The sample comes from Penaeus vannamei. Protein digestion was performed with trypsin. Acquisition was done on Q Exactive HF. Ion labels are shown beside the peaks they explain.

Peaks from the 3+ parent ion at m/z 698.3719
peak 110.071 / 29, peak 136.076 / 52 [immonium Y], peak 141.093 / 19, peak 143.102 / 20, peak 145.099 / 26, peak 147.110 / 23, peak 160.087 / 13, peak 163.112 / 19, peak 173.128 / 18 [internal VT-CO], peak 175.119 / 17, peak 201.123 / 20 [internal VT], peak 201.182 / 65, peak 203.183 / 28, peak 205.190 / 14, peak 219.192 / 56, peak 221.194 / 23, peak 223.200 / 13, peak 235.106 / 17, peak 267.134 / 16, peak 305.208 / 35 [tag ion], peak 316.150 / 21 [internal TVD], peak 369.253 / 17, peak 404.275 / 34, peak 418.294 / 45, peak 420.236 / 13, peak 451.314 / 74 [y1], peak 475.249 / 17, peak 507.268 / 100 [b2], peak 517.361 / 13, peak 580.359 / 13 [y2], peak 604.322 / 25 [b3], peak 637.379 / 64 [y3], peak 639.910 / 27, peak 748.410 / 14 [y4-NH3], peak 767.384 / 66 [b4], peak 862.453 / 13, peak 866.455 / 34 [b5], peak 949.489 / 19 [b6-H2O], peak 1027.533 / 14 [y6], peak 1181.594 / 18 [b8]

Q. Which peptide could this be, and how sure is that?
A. [+304.2054]-SDPYVTVDFQGEK[+304.2054] [confident]

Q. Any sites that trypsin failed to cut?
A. Zero.